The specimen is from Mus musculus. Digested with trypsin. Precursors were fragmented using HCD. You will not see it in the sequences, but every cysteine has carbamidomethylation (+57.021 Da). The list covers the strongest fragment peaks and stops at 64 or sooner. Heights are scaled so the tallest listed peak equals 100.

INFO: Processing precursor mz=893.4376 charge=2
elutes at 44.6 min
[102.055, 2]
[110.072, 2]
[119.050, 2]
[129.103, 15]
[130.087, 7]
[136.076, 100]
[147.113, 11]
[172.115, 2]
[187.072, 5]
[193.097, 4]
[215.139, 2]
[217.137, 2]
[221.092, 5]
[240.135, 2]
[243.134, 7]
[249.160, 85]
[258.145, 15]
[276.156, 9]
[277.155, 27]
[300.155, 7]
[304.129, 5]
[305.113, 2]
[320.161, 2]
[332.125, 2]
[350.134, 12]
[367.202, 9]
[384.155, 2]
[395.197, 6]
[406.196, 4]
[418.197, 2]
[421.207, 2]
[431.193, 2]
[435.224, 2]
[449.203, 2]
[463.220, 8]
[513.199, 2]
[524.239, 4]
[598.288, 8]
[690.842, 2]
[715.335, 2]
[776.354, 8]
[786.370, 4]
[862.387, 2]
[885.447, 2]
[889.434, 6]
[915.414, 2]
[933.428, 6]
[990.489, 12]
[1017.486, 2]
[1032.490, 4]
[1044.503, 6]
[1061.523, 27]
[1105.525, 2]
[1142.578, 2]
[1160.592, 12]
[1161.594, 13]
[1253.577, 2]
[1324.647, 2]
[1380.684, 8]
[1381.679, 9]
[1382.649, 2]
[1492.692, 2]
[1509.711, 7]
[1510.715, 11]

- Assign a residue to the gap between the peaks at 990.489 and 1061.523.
  Here the gap is 71.034, a match for alanine (A) with its residue mass of 71.037.

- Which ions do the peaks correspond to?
    147.113 y1
  276.156 y2
  776.354 y6
  889.434 y7
  990.489 y8
  1061.523 y9
  1160.592 y10
  1380.684 y12
  690.842 y12^2+
  1509.711 y13
  277.155 b2
  406.196 b3
  463.220 b4
  1510.715 b13
  129.103 y1-18
  130.087 y1-17
  258.145 y2-18
  1044.503 y9-17
  1142.578 y10-18
  249.160 a2
  435.224 a4
  187.072 internal-EG
  193.097 internal-GY-28
  215.139 internal-TL
  221.092 internal-GY
  243.134 internal-LE
  300.155 internal-LEG
  320.161 internal-GYV
  332.125 internal-EGY-18
  350.134 internal-EGY
  449.203 internal-EGYV
  102.055 imm. E
  136.076 imm. Y
  1161.594 y10 M+1
  1381.679 y12 M+1

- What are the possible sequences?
  YLEGYVATLNRDDEK - 0.99

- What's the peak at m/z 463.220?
  The ion observed at m/z 463.220 is b4. It represents the first 4 residues (YLEG), charge 1+.

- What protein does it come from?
  cGMP-dependent protein kinase 2 (Prkg2, Q61410), residues 400 to 414.

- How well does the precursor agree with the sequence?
  The error is +1.4 ppm relative to the theoretical m/z of 893.4363.

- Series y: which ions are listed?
  y1, y2, y6, y7, y8, y9, y10, y12 and y13.